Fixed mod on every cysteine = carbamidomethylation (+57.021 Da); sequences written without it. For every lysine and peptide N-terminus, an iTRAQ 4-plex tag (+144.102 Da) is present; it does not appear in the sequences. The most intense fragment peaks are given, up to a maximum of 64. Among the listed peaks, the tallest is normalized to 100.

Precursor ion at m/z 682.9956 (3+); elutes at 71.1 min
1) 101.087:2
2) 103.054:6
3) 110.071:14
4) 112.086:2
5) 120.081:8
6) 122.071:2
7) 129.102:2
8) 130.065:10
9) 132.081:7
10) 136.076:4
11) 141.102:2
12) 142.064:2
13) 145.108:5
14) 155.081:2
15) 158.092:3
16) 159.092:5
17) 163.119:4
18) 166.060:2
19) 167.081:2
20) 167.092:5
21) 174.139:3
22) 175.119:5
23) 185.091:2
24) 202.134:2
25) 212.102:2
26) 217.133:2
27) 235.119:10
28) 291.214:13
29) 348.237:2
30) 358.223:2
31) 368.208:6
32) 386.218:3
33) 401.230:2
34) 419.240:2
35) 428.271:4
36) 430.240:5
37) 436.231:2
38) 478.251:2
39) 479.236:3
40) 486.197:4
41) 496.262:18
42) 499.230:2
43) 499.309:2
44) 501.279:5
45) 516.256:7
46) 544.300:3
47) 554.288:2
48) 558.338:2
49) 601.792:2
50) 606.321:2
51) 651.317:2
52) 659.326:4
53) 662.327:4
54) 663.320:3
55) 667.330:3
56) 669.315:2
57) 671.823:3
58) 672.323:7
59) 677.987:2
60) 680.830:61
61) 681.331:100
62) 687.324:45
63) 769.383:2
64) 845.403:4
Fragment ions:
imm(H): 110.071
imm(R-NH3): 112.086
imm(F): 120.081
imm(Y): 136.076
cleaved tag: 145.108
y1-NH3: 158.092
imm(W): 159.092
int(PS-H2O): 167.081
a1: 174.139
y1: 175.119
int(PS): 185.091
b1: 202.134
int(PH): 235.119
a3: 358.223
b3-H2O: 368.208
b3: 386.218
int(PFR): 401.230
y4-H2O: 478.251
y4-NH3: 479.236
int(PSWD): 486.197
y4: 496.262
int(DPFR): 516.256
b4-H2O: 554.288
b9++: 601.792
y5: 659.326
b5-H2O: 669.315
y10-H2O++: 671.823
y10-NH3++: 672.323
y10++: 680.830
y10++ iso1: 681.331
b5: 687.324
y6: 845.403
Best match: GPSWDPFRDWYPHSR 99%
Mods: only the fixed ones
Formula: C93[13C]3H127N26[15N]O24
Calculated monoisotopic mass: 2045.9618 Da
Mass error: +1.5 ppm
Share of listed intensity explained: 76%
Bond coverage: 7 of 14
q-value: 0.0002
Measured neutral mass: 2045.965 Da
Residues whose order the peaks leave open: P2-S3, W4-D5, P6-D9, P12-S14

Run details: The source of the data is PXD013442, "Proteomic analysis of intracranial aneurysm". Sample organism: Homo sapiens. Sample details: material: brain vessel tissue; groups in itraq mix: control and three intracranial aneurysm subgroups (pooled). Proteins were digested with trypsin. The measurements used LTQ Orbitrap as the mass spectrometer and HCD for fragmentation.